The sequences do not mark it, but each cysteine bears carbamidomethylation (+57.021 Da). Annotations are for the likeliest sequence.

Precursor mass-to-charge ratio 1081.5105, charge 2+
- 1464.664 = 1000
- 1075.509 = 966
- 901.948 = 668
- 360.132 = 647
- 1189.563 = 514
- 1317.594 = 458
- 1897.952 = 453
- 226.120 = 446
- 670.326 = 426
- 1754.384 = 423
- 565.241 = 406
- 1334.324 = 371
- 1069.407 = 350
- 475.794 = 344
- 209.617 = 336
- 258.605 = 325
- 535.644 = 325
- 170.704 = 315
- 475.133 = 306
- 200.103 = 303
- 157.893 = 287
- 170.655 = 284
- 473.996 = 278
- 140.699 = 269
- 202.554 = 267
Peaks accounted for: 565.241 -> y4, 1075.509 -> y9, 1189.563 -> y10, 1464.664 -> y12, 901.948 -> y15 2+, 200.103 -> b2, 360.132 -> b3, 226.120 -> internal-PQ
Shortlist:
  AQCPQIFQNPNTVVQM(+15.99)DR	0.90
Theoretical neutral mass: 2161.0045 Da
Precursor error: +0.9 ppm
Explained intensity: 46%
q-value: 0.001
Protein match: Peroxidase (AXG93_2318s1390, A0A176VQ06)
Observed mass: 2161.006 Da
Stretches of unproven order: A1-Q2, P4-I6, F7-Q8, P10-V14, Q15-R18

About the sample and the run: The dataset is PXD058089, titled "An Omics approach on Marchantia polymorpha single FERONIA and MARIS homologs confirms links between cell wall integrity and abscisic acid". Species sampled: Marchantia polymorpha. Proteolytic enzyme: trypsin. MS/MS on Q Exactive Plus, fragmentation by HCD.